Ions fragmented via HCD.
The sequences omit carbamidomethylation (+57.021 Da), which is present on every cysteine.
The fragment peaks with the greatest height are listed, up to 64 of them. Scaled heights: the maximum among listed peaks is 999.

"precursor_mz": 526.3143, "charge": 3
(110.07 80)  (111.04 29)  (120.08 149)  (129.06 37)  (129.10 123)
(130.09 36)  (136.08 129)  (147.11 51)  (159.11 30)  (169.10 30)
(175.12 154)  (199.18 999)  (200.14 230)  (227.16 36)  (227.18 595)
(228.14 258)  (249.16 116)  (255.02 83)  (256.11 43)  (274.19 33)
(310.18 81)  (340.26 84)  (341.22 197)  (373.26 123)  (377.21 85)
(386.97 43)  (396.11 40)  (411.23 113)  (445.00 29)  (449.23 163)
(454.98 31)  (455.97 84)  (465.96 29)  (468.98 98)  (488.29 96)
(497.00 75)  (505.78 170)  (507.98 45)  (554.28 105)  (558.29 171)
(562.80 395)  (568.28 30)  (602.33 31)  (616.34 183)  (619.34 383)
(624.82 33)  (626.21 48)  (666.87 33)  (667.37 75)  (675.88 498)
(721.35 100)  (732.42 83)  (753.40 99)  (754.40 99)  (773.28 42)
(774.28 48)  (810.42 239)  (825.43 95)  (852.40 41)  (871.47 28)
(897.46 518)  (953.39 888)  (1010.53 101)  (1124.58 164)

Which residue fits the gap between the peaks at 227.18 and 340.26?
Peak-to-peak difference 113.08; matches leucine or isoleucine (L/I), residue mass 113.08.

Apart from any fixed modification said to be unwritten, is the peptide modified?
No modification to report.

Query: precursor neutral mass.
A neutral mass of 1575.921 Da follows from (m/z − 1.00728) × 3.

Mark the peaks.
199.18 → a(2)
227.18 → b(2)
897.46 → y(8)
675.88 → y(12)^2
562.80 → y(10)^2
619.34 → y(11)^2
228.14 → internal LN
810.42 → y(7)
200.14 → internal LN-CO
341.22 → internal LLN
616.34 → y(5)
505.78 → y(9)^2
1124.58 → y(10)
449.23 → y(8)^2
175.12 → y(1)
373.26 → y(3)
554.28 → y(10)-NH3^2
1010.53 → y(9)
753.40 → y(6)
488.29 → y(4)
377.21 → y(6)^2
340.26 → b(3)
732.42 → y(13)^2
110.07 → imm. H
667.37 → y(12)-NH3^2
666.87 → y(12)-H2O^2
274.19 → y(2)

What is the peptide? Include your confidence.
LLLLNLSGHQDVVR (confidence 0.99)

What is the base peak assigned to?
Ion a(2) is the peak at m/z 199.18: the first 2 residues (LL), charge 1+, minus CO.